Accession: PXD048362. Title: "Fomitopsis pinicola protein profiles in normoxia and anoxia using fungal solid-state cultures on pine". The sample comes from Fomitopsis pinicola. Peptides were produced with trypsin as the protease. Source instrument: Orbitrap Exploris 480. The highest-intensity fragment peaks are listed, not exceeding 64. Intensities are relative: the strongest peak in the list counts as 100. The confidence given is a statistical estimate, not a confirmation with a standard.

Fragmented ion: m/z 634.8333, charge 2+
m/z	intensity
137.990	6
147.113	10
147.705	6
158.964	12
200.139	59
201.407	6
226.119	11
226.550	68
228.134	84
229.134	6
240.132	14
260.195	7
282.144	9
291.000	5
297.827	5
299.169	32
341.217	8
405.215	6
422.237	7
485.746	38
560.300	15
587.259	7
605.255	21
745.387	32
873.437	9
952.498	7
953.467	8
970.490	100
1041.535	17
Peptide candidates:
* NLAPQGQGGGELK: 0.99
Modifications: none
Elemental formula: C53H89N17O19
Mass error: -0.0 ppm
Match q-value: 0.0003
Protein match: Superoxide dismutase (DAEQUDRAFT_724560, A0A165RUU2)
Position in protein: 108-120
Precursor neutral mass: 1267.652 Da
Order not shown by the fragments: N1-L2, G6-Q7, G8-E11
Fragment annotation:
* 147.11 = y1
* 260.20 = y2
* 560.30 = y6
* 745.39 = y8
* 873.44 = y9
* 970.49 = y10
* 485.75 = y10^2
* 1041.54 = y11
* 228.13 = b2
* 299.17 = b3
* 953.47 = y10-NH3
* 282.14 = b3-NH3
* 200.14 = a2
* 226.12 = int. PQ